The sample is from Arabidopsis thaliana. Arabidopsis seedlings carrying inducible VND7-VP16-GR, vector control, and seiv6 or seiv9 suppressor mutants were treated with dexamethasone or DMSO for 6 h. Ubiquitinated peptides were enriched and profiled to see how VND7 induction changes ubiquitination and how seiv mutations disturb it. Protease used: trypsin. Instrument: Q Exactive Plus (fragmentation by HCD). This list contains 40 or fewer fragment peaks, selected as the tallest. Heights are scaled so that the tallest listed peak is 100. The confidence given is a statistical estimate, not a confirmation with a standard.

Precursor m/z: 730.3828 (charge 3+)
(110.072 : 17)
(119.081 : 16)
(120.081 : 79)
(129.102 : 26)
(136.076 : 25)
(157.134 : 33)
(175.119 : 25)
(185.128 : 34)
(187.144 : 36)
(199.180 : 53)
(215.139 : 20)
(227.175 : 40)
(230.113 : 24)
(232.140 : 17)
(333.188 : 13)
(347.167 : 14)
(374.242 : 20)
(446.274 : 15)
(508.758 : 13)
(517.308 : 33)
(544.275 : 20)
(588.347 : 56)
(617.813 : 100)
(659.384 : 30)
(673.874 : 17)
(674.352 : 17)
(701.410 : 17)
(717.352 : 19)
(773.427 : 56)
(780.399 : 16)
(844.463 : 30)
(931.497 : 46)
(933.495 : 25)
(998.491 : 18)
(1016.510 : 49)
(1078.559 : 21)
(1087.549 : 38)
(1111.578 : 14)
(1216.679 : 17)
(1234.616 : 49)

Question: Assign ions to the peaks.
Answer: y1 +R at 175.12, y3 +AS at 333.19, y4 +L at 446.27, y5 +A at 517.31, y6 +A at 588.35, y7 +A at 659.38, y8 +N at 773.43, y9 +A at 844.46, y10 +S at 931.50, y11 +F at 1078.56, b2 +AL at 185.13, b9 at 998.49, b10 +L at 1111.58, b7-H2O at 780.40, a2 at 157.13, imm(F) at 120.08

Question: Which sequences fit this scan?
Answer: ALAGQK(gg)DEALFSANAAALASR
Probability: 99%
Also possible: n/a

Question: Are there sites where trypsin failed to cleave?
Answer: Missed cleavages: none.

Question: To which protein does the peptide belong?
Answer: 5-methyltetrahydropteroyltriglutamate--homocysteine methyltransferase 1 (MS1, O50008), residues 367 to 387; the same sequence is also encoded elsewhere (other genes: 1).

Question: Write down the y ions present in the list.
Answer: y1, y3, y4, y5, y6, y7, y8, y9, y10 and y11.